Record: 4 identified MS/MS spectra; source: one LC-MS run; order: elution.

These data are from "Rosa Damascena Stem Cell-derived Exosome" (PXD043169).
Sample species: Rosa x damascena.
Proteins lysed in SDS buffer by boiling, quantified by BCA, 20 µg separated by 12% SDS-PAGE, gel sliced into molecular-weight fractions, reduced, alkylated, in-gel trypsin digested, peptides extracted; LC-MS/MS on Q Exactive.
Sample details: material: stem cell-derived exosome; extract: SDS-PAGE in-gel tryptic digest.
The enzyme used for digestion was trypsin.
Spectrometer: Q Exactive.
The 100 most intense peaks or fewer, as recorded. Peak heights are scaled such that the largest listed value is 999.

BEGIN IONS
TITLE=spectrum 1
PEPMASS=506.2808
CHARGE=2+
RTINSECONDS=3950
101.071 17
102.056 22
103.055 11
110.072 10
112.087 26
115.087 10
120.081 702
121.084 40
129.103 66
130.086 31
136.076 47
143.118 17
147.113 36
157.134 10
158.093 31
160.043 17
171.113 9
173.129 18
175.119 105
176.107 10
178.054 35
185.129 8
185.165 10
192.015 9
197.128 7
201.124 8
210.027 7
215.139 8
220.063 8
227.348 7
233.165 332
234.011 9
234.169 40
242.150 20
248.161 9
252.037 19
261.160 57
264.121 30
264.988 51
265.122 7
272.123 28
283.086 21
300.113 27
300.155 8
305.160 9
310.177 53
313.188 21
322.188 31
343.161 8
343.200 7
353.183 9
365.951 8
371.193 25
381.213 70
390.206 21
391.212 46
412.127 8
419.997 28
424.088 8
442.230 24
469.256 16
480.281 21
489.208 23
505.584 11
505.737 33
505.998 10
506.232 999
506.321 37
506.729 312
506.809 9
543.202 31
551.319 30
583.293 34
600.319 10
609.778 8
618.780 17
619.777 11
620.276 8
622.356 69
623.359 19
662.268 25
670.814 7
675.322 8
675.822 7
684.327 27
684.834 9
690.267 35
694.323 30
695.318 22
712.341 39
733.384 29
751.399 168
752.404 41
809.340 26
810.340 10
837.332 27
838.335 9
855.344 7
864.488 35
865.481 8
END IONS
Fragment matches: 147.11 y_1, 310.18 y_2, 381.21 y_3, 480.28 y_4, 551.32 y_5, 622.36 y_6, 751.40 y_7, 864.49 y_8, 261.16 b_2, 390.21 b_3, 129.10 y_1-H2O, 130.09 y_1-NH3, 733.38 y_7-H2O, 233.17 a_2, 143.12 internal-AV-CO, 171.11 internal-AV, 242.15 internal-AAV, 272.12 internal-EAA, 313.19 internal-AAVA, 371.19 internal-EAAV, 102.06 imm(E), 120.08 imm(F), 136.08 imm(Y), 121.08 imm(F) 13C, 234.17 a_2 13C, 623.36 y_6 13C, 752.40 y_7 13C
Candidate: FLEAAVAYK, 99%
Theoretical neutral mass: 1010.5437 Da; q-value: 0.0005; Protein: Xylose isomerase (RchiOBHm_Chr4g0403601, A0A2P6QTL4); Protein positions: 255-263

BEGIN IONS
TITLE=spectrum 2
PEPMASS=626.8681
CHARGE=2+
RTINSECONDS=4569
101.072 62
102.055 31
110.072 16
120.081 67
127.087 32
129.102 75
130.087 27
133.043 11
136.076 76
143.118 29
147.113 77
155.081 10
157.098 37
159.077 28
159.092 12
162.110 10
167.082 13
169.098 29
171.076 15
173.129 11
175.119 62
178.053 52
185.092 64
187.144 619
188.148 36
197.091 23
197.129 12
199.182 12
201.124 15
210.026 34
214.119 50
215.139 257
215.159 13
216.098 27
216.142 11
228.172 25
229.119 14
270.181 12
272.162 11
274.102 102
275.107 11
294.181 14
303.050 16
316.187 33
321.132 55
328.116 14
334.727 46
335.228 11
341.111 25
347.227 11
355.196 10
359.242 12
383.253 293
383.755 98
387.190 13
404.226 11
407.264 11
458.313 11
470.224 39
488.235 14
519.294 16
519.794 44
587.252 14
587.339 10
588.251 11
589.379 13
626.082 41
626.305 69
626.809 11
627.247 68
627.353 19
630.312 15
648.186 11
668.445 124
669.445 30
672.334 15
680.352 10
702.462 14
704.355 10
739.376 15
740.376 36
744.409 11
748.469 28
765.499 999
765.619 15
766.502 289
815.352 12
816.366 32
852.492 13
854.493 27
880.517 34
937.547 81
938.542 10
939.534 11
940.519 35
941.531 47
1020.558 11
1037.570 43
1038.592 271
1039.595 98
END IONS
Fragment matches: 175.12 y_1, 359.24 y_3, 458.31 y_4, 668.45 y_6, 334.73 y_6++, 765.50 y_7, 383.25 y_7++, 937.55 y_9, 1038.59 y_10, 215.14 b_2, 316.19 b_3, 488.24 b_5, 748.47 y_7-NH3, 197.13 b_2-H2O, 355.20 b_4-H2O, 470.22 b_5-H2O, 187.14 a_2, 159.08 internal-TG, 272.16 internal-LTG, 274.10 internal-TGD, 387.19 internal-LTGD, 407.26 internal-PPLV, 188.15 a_2 13C, 216.14 b_2 13C, 275.11 internal-TGD 13C, 335.23 y_6++ 13C, 383.76 y_7++ 13C, 669.45 y_6 13C, 766.50 y_7 13C, 938.54 y_9 13C, 1039.60 y_10 13C
Candidate: TLTGDPPLVIAR, 99%
Theoretical neutral mass: 1251.7187 Da; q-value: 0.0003; Protein: glycerophosphodiester phosphodiesterase (RchiOBHm_Chr5g0056171, A0A2P6QGL1); Protein positions: 31-42

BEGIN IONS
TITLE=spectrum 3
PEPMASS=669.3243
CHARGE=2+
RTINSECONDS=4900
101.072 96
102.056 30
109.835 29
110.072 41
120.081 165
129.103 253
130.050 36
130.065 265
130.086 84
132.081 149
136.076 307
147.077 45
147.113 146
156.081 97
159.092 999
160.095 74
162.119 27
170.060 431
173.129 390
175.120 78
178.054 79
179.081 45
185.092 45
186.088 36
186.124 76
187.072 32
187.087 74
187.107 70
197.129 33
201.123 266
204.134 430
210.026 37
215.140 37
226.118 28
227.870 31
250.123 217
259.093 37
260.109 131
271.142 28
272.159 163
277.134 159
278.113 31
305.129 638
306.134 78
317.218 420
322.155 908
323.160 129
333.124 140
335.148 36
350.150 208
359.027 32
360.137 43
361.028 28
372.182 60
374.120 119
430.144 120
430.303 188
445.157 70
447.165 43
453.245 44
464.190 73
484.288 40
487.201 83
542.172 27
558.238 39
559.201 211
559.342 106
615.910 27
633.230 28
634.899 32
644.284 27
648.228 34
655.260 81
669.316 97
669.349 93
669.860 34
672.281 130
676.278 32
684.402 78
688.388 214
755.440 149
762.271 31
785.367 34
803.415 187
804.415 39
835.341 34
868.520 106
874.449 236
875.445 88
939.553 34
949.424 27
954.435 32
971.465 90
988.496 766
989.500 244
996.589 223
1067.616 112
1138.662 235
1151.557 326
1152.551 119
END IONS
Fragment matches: 147.11 y_1, 204.13 y_2, 317.22 y_3, 430.30 y_4, 559.34 y_5, 688.39 y_6, 803.42 y_7, 874.45 y_8, 988.50 y_9, 1151.56 y_10, 350.15 b_2, 464.19 b_3, 129.10 y_1-H2O, 130.09 y_1-NH3, 186.12 y_2-H2O, 187.11 y_2-NH3, 971.47 y_9-NH3, 447.17 b_3-NH3, 633.23 b_5-NH3, 762.27 b_6-NH3, 322.16 a_2, 186.09 internal-NA, 187.07 internal-AD, 259.09 internal-EE, 278.11 internal-YN, 374.12 internal-DEE, 445.16 internal-ADEE, 487.20 internal-DEEI, 102.06 imm(E), 136.08 imm(Y), 159.09 imm(W), 160.10 imm(W) 13C, 323.16 a_2 13C, 804.42 y_7 13C, 875.45 y_8 13C, 989.50 y_9 13C, 1152.55 y_10 13C
Candidate: WYNADEEILGK, 99%
Theoretical neutral mass: 1336.6299 Da; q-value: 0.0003; Protein: Xylose isomerase (RchiOBHm_Chr4g0403601, A0A2P6QTL4); Protein positions: 70-80

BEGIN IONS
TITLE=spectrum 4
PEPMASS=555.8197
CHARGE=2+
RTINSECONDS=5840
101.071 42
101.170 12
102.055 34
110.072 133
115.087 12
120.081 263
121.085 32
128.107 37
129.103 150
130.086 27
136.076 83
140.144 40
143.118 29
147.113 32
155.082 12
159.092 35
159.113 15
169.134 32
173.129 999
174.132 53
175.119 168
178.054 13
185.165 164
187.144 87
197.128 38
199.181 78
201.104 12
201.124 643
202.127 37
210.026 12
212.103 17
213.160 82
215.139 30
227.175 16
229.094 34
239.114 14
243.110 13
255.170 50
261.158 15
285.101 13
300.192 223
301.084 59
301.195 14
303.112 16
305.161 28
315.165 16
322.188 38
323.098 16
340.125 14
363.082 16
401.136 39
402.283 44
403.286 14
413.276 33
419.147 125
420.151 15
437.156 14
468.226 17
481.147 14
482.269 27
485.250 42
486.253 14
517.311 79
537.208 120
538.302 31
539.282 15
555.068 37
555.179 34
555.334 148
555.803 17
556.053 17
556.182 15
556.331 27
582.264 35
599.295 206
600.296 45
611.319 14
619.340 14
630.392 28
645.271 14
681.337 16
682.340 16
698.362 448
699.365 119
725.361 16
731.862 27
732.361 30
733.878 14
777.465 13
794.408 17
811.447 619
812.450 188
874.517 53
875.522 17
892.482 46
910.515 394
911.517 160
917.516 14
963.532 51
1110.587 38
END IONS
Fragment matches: 175.12 y_1, 322.19 y_2, 485.25 y_3, 599.30 y_4, 698.36 y_5, 811.45 y_6, 910.52 y_7, 201.12 b_2, 300.19 b_3, 413.28 b_4, 305.16 y_2-NH3, 468.23 y_3-NH3, 582.26 y_4-NH3, 681.34 y_5-NH3, 173.13 a_2, 185.17 internal-LV-CO, 213.16 internal-LV, 120.08 imm(F), 136.08 imm(Y), 121.09 imm(F) 13C, 174.13 a_2 13C, 202.13 b_2 13C, 301.20 b_3 13C, 486.25 y_3 13C, 600.30 y_4 13C, 699.37 y_5 13C, 812.45 y_6 13C, 911.52 y_7 13C
Candidate: SLVLVNYFR, 99%
Theoretical neutral mass: 1109.6233 Da; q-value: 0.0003